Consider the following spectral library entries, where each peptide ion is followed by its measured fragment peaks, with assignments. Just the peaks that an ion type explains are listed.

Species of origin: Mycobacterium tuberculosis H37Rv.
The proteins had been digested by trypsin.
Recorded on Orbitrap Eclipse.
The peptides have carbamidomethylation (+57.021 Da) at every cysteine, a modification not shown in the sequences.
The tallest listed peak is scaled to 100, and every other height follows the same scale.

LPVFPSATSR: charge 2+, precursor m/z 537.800
- 120.081(9%) (imm F)
- 169.134(24%) (internal-PV-CO)
- 175.119(11%) (y1)
- 183.150(13%) (a2)
- 197.129(27%) (internal-PV)
- 211.144(19%) (b2)
- 309.665(8%) (y6++)
- 310.214(11%) (b3)
- 344.198(19%) (internal-PVF)
- 383.200(13%) (y7++)
- 429.288(6%) (a4)
- 457.281(7%) (b4)
- 481.261(23%) (y9++)
- 521.267(7%) (y5)
- 601.300(4%) (y6-NH3)
- 618.323(100%) (y6)
- 765.391(58%) (y7)
- 864.458(37%) (y8)
- 961.508(11%) (y9)
Reliability: confident, 99%

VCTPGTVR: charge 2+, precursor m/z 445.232
- 158.092(9%) (y1-NH3)
- 175.119(33%) (y1)
- 260.106(17%) (b2)
- 265.158(23%) (y5++)
- 306.676(12%) (y6-H2O++)
- 432.256(14%) (y4)
- 512.283(9%) (y5-NH3)
- 529.310(100%) (y5)
- 630.357(63%) (y6)
- 790.388(22%) (y7)
Reliability: confident, 99%

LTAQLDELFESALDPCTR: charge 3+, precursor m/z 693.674
- 120.080(31%) (imm F)
- 175.119(7%) (y1)
- 187.143(5%) (a2)
- 197.128(6%) (b2-H2O)
- 201.123(8%) (internal-LD-CO)
- 229.118(6%) (internal-LD)
- 267.129(9%) (y4++)
- 277.119(7%) (internal-FE)
- 533.251(100%) (y4)
- 648.278(27%) (y5)
- 753.378(6%) (b7-H2O)
- 761.364(27%) (y6)
- 771.388(12%) (b7)
- 832.400(13%) (y7)
- 866.462(9%) (b8-H2O)
- 884.471(12%) (b8)
- 919.430(25%) (y8)
- 1048.472(12%) (y9)
Reliability: confident, 99%

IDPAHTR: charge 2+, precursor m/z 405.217
- 110.071(8%) (imm H)
- 141.102(11%) (internal-PA-CO)
- 169.096(5%) (internal-PA)
- 175.118(10%) (y1)
- 201.123(17%) (a2)
- 229.119(6%) (b2)
- 239.114(3%) (internal-HT)
- 242.634(8%) (y4++)
- 276.167(9%) (y2)
- 282.157(8%) (y5-H2O++)
- 291.161(53%) (y5++)
- 306.156(5%) (internal-PAH)
- 348.673(8%) (y6++)
- 396.200(4%) (y3-NH3)
- 413.226(37%) (y3)
- 467.237(4%) (y4-NH3)
- 484.263(42%) (y4)
- 564.292(6%) (y5-NH3)
- 581.316(100%) (y5)
- 696.343(7%) (y6)
Reliability: confident, 99%